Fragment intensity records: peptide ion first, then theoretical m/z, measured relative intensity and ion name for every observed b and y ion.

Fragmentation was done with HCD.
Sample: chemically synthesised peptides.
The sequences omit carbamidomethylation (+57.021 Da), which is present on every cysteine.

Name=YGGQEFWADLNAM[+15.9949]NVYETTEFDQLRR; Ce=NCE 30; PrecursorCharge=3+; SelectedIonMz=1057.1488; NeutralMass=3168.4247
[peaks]
m/z=175.119 ab=0.171 id=y_1
m/z=221.092 ab=0.222 id=b_2
m/z=278.114 ab=0.104 id=b_3
m/z=286.685 ab=0.186 id=y_4^2+
m/z=406.172 ab=0.287 id=b_4
m/z=482.254 ab=0.048 id=y_7^2+
m/z=532.778 ab=0.038 id=y_8^2+
m/z=535.215 ab=0.212 id=b_5
m/z=572.363 ab=0.308 id=y_4
m/z=583.302 ab=0.102 id=y_9^2+
m/z=647.823 ab=0.053 id=y_10^2+
m/z=682.283 ab=0.184 id=b_6
m/z=729.355 ab=0.184 id=y_11^2+
m/z=834.458 ab=0.036 id=y_6
m/z=835.910 ab=0.122 id=y_13^2+
m/z=868.362 ab=0.134 id=b_7
m/z=909.428 ab=0.050 id=y_14^2+
m/z=939.400 ab=0.104 id=b_8
m/z=944.947 ab=0.186 id=y_15^2+
m/z=1001.968 ab=0.324 id=y_16^2+
m/z=1058.510 ab=0.671 id=y_17^2+
m/z=1116.024 ab=0.514 id=y_18^2+
m/z=1151.542 ab=1.000 id=y_19^2+
m/z=1244.582 ab=0.917 id=y_20^2+
m/z=1318.116 ab=0.526 id=y_21^2+
m/z=1382.637 ab=0.227 id=y_22^2+
END

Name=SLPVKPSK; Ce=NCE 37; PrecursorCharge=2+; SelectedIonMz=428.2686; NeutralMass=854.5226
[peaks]
m/z=147.113 ab=0.379 id=y_1
m/z=201.123 ab=0.122 id=b_2
m/z=234.145 ab=0.157 id=y_2
m/z=328.211 ab=0.314 id=y_6^2+
m/z=331.198 ab=1.000 id=y_3
m/z=459.293 ab=0.341 id=y_4
m/z=558.361 ab=0.184 id=y_5
m/z=655.414 ab=0.305 id=y_6
END

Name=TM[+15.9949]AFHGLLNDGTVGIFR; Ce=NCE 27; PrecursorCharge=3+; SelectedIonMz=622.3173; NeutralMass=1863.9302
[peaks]
m/z=175.119 ab=0.042 id=y_1
m/z=249.090 ab=0.129 id=b_2
m/z=296.184 ab=0.079 id=y_5^2+
m/z=302.631 ab=0.008 id=b_5^2+
m/z=320.127 ab=0.034 id=b_3
m/z=322.187 ab=0.100 id=y_2
m/z=331.142 ab=0.054 id=b_6^2+
m/z=346.708 ab=0.011 id=y_6^2+
m/z=387.684 ab=0.132 id=b_7^2+
m/z=435.271 ab=0.083 id=y_3
m/z=444.226 ab=0.088 id=b_8^2+
m/z=467.196 ab=0.015 id=b_4
m/z=489.754 ab=0.014 id=y_9^2+
m/z=492.293 ab=1.000 id=y_4
m/z=501.247 ab=0.108 id=b_9^2+
m/z=546.296 ab=0.017 id=y_10^2+
m/z=558.761 ab=0.194 id=b_10^2+
m/z=587.271 ab=0.099 id=b_11^2+
m/z=591.361 ab=0.558 id=y_5
m/z=604.255 ab=0.039 id=b_5
m/z=637.795 ab=0.084 id=b_12^2+
m/z=661.276 ab=0.052 id=b_6
m/z=687.330 ab=0.005 id=b_13^2+
m/z=692.409 ab=0.178 id=y_6
m/z=699.878 ab=0.037 id=y_13^2+
m/z=715.840 ab=0.012 id=b_14^2+
m/z=749.430 ab=0.312 id=y_7
m/z=773.412 ab=0.017 id=y_14^2+
m/z=774.360 ab=0.222 id=b_7
m/z=808.931 ab=0.141 id=y_15^2+
m/z=864.457 ab=0.194 id=y_8
m/z=882.448 ab=0.024 id=y_16^2+
m/z=887.444 ab=0.177 id=b_8
m/z=978.500 ab=0.165 id=y_9
m/z=1001.487 ab=0.055 id=b_9
m/z=1091.584 ab=0.028 id=y_10
m/z=1116.514 ab=0.030 id=b_10
m/z=1173.536 ab=0.037 id=b_11
m/z=1204.668 ab=0.005 id=y_11
m/z=1261.690 ab=0.013 id=y_12
m/z=1274.583 ab=0.040 id=b_12
END

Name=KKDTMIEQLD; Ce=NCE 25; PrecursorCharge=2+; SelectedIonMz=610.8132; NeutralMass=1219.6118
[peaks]
m/z=134.045 ab=0.074 id=y_1
m/z=247.129 ab=0.504 id=y_2
m/z=257.197 ab=0.047 id=b_2
m/z=359.202 ab=0.014 id=b_6^2+
m/z=372.224 ab=0.055 id=b_3
m/z=375.187 ab=0.124 id=y_3
m/z=423.723 ab=0.058 id=b_7^2+
m/z=473.272 ab=0.045 id=b_4
m/z=487.752 ab=0.739 id=b_8^2+
m/z=504.230 ab=0.103 id=y_4
m/z=544.294 ab=1.000 id=b_9^2+
m/z=604.312 ab=0.147 id=b_5
m/z=617.314 ab=0.050 id=y_5
m/z=717.396 ab=0.379 id=b_6
m/z=748.355 ab=0.015 id=y_6
m/z=846.439 ab=0.260 id=b_7
m/z=849.402 ab=0.016 id=y_7
m/z=964.429 ab=0.009 id=y_8
m/z=974.498 ab=0.556 id=b_8
m/z=1087.582 ab=0.023 id=b_9
m/z=1092.524 ab=0.027 id=y_9
END

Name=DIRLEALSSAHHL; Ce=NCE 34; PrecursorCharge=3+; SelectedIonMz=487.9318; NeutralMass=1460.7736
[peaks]
m/z=132.102 ab=0.163 id=y_1
m/z=229.118 ab=0.043 id=b_2
m/z=239.132 ab=0.022 id=y_4^2+
m/z=269.161 ab=0.368 id=y_2
m/z=282.648 ab=0.060 id=y_5^2+
m/z=314.177 ab=0.037 id=b_5^2+
m/z=326.164 ab=0.123 id=y_6^2+
m/z=349.695 ab=0.045 id=b_6^2+
m/z=382.706 ab=0.019 id=y_7^2+
m/z=385.219 ab=0.073 id=b_3
m/z=406.220 ab=0.143 id=y_3
m/z=449.753 ab=0.021 id=b_8^2+
m/z=477.257 ab=0.105 id=y_4
m/z=498.303 ab=0.055 id=b_4
m/z=564.289 ab=0.241 id=y_5
m/z=627.346 ab=0.455 id=b_5
m/z=651.321 ab=0.551 id=y_6
m/z=698.383 ab=1.000 id=b_6
m/z=764.405 ab=0.051 id=y_7
m/z=811.467 ab=0.178 id=b_7
m/z=835.442 ab=0.016 id=y_8
m/z=898.499 ab=0.019 id=b_8
END